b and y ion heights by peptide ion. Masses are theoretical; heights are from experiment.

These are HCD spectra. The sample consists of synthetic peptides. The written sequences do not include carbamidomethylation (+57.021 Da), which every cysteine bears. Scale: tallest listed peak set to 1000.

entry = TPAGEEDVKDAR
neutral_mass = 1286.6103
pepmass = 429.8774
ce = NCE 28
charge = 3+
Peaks
175.1190|42 y1
181.0951|19 y3²⁺
199.1077|179 b2
245.1426|62 y4²⁺
246.1561|469 y2
270.1448|51 b3
294.6768|752 y5²⁺
327.1663|25 b4
352.1903|34 y6²⁺
361.1830|180 y3
416.7116|76 y7²⁺
456.2089|28 b5
481.2329|67 y8²⁺
489.2780|154 y4
509.7436|404 y9²⁺
521.7380|23 b10²⁺
545.2622|1000 y10²⁺
585.2515|16 b6
593.7886|339 y11²⁺
700.2784|110 b7
703.3734|28 y6
832.4159|34 y7
961.4585|15 y8
1018.4800|29 y9
1089.5171|18 y10
$$$$

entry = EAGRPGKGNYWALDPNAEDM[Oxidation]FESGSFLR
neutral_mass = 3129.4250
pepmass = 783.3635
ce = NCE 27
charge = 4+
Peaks
175.1190|147 y1
201.0870|52 b2
288.2030|89 y2
414.2096|130 b4
434.2252|13 b9²⁺
435.2714|108 y3
471.7376|42 y8²⁺
505.9161|18 b14³⁺
511.2623|8 b5
515.7569|11 b10²⁺
522.3035|110 y4
538.2671|34 b15³⁺
545.2553|87 y9²⁺
568.2838|10 b6
576.2814|54 b16³⁺
579.3250|406 y5
599.9604|140 b17³⁺
602.7688|63 y10²⁺
608.7965|75 b11²⁺
642.9746|21 b18³⁺
644.3151|103 b12²⁺
666.3569|920 y6
681.3170|52 b19³⁺
696.3787|19 b7
700.8571|191 b13²⁺
702.8087|29 y12²⁺
730.3287|38 b20³⁺
753.4002|9 b8
758.3706|1000 b14²⁺
779.3516|60 b21³⁺
795.3995|636 y7
806.8970|54 b15²⁺
808.3565|43 y14²⁺
863.9185|268 b16²⁺
867.4431|15 b9
899.4370|178 b17²⁺
942.4680|368 y8
963.9583|119 b18²⁺
1021.4717|185 b19²⁺
1030.5065|20 b10
1089.5034|67 y9
1094.9895|120 b20²⁺
1168.5237|12 b21²⁺
1204.5303|117 y10
1216.5858|19 b11
1287.6229|15 b12
1333.5729|43 y11
1400.7069|22 b13
1515.7339|62 b14
$$$$

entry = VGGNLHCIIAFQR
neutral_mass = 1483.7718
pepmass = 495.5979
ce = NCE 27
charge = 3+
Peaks
157.0972|38 b2
175.1190|67 y1
303.1775|10 y2
450.2459|56 y3
521.2831|150 y4
522.7740|78 y8²⁺
579.3160|16 y9²⁺
634.3671|84 y5
636.3375|10 y10²⁺
664.8483|137 y11²⁺
693.3589|1000 y12²⁺
747.4512|51 y6
851.4193|46 b8
907.4818|86 y7
1044.5408|28 y8
$$$$

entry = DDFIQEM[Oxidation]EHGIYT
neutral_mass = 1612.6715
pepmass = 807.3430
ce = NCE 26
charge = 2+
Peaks
120.0655|33 y1
231.0612|152 b2
283.1288|535 y2
378.1296|1000 b3
491.2137|225 b4
562.2399|37 y9²⁺
590.2933|53 y5
609.7402|36 b10²⁺
618.7819|77 y10²⁺
619.2722|67 b5
666.2823|51 b11²⁺
692.3161|57 y11²⁺
719.3359|41 y6
747.8139|26 b12²⁺
748.3148|55 b6
866.3713|109 y7
895.3502|16 b7
995.4139|240 y8
1024.3928|9 b8
1123.4724|344 y9
1161.4517|15 b9
1218.4731|64 b10
1236.5565|93 y10
1331.5573|230 b11
$$$$

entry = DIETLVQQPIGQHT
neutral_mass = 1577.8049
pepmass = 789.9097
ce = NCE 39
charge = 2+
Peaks
120.0655|6 y1
229.1183|988 b2
257.1244|1000 y2
358.1609|400 b3
385.1830|52 y3
442.2045|516 y4
459.2086|344 b4
555.2885|110 y5
572.2926|46 b5
652.3413|720 y6
671.3610|22 b6
780.3999|13 y7
908.4584|24 y8
1007.5269|78 y9
1120.6110|19 y10
1221.6586|12 y11
$$$$

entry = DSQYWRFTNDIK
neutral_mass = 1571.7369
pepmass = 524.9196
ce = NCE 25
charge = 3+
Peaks
147.1128|121 y1
203.0663|204 b2
260.1969|353 y2
331.1248|93 b3
418.6879|25 b6²⁺
447.2456|171 y7²⁺
489.2667|44 y4
494.1881|46 b4
540.2853|485 y8²⁺
590.3144|49 y5
621.8170|1000 y9²⁺
685.8462|690 y10²⁺
729.3622|88 y11²⁺
737.3828|65 y6
983.4370|30 b7
$$$$

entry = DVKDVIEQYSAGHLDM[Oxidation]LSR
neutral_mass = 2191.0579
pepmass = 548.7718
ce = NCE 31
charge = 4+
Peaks
175.1190|115 y1
215.1026|91 b2
262.1510|55 y2
343.1976|149 b3
375.2350|51 y3
400.2134|98 b7²⁺
422.5363|49 y11³⁺
444.2238|143 y7²⁺
458.2245|136 b4
472.7346|288 y8²⁺
508.2531|290 y9²⁺
522.2704|178 y4
551.7691|1000 y10²⁺
557.2930|783 b5
633.3008|882 y11²⁺
637.2974|179 y5
653.3197|173 b12²⁺
659.9948|57 y17³⁺
670.3770|405 b6
697.3301|150 y12²⁺
750.3815|161 y6
761.8514|130 y13²⁺
799.4196|114 b7
887.4404|60 y7
927.4782|77 b8
944.4619|87 y8
$$$$

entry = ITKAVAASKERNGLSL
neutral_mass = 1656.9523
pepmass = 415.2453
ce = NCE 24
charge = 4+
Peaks
132.1019|763 y1
215.1390|149 b2
219.1339|236 y2
292.6920|30 b6²⁺
328.2105|49 b7²⁺
414.2711|57 b4
415.5701|438 y12³⁺
442.9211|32 b13³⁺
480.6158|166 b14³⁺
481.9474|85 y14³⁺
500.2953|457 b10²⁺
502.2802|102 y9²⁺
509.6265|1000 b15³⁺
515.6300|890 y15³⁺
537.7988|230 y10²⁺
573.3173|365 y11²⁺
584.3766|40 b6
622.8515|70 y12²⁺
655.4138|36 b7
658.3701|366 y13²⁺
659.3835|103 y6
663.8781|118 b13²⁺
720.4201|54 b14²⁺
$$$$

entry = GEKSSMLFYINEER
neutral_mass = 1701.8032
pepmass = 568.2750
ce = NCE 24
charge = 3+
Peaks
175.1190|34 y1
304.1616|118 y2
310.6391|22 b6²⁺
315.1663|27 b3
330.6692|129 y5²⁺
412.2009|207 y6²⁺
433.2041|122 y3
440.7153|118 b8²⁺
485.7351|124 y7²⁺
522.2469|81 b9²⁺
547.2471|1000 y4
620.2708|217 b6
660.3311|966 y5
733.3549|588 b7
823.3945|751 y6
823.3981|751 y13²⁺
880.4233|626 b8
970.4629|279 y7
1043.4867|315 b9
$$$$

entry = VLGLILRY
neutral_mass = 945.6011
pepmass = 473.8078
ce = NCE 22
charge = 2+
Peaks
182.0812|42 y1
213.1598|324 b2
270.1812|81 b3
282.6788|1 y4²⁺
338.1823|20 y2
339.2209|2 y5²⁺
367.7316|6 y6²⁺
383.2653|81 b4
383.2709|81 b7²⁺
424.2737|55 y7²⁺
451.2664|99 y3
496.3493|29 b5
564.3504|196 y4
609.4334|6 b6
677.4344|47 y5
734.4559|1000 y6
765.5345|17 b7
847.5400|104 y7
$$$$

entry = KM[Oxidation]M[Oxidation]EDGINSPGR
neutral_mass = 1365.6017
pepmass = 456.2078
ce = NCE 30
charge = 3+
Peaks
165.1002|53 y3²⁺
175.1190|140 y1
208.6162|13 y4²⁺
232.1404|57 y2
265.6377|14 y5²⁺
276.1376|13 b2
276.6115|13 b4²⁺
329.1932|443 y3
416.2252|352 y4
423.1730|41 b3
530.2681|1000 y5
552.2156|61 b4
667.2426|82 b5
724.2640|455 b6
837.3481|89 b7
951.3911|12 b8
$$$$

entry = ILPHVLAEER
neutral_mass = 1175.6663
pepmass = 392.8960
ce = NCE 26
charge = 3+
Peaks
175.1190|41 y1
217.1057|4 y3²⁺
227.1754|167 b2
231.1472|10 b4²⁺
252.6243|2 y4²⁺
280.6814|13 b5²⁺
304.1616|113 y2
309.1663|4 y5²⁺
324.2282|1 b3
337.2234|2 b6²⁺
358.7005|2 y6²⁺
427.2299|529 y7²⁺
433.2041|33 y3
461.2871|20 b4
475.7563|1000 y8²⁺
504.2412|99 y4
532.2984|92 y9²⁺
560.3555|11 b5
617.3253|180 y5
673.4396|1 b6
716.3937|216 y6
853.4526|36 y7
950.5054|2 y8
$$$$